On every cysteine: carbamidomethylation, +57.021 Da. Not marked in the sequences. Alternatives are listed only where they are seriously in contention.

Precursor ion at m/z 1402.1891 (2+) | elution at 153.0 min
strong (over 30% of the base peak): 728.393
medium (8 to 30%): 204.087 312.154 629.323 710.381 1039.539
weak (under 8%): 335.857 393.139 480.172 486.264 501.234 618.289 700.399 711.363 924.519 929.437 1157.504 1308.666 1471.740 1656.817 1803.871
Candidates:
1. IEGSNKVPVDPATYGQFYGGDSYIIL - 0.90
PTMs: none
Calculated monoisotopic mass: 2802.3752 Da
Intensity explained: 87%
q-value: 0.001
Precursor neutral mass: 2802.364 Da
Termini: one end was not made by the enzyme
Marked peaks:
312.154: internal-PVD
393.139: internal-YGGD
501.234: b5
618.289: internal-PATYGQ
629.323: b6
700.399: a7
710.381: b7-H2O
711.363: b7-NH3
728.393: b7
924.519: b9
1039.539: b10
1308.666: b13
1471.740: b14
1656.817: b16
1803.871: b17

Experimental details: Proteins were proteolysed with trypsin. The instrument used was Q Exactive Plus.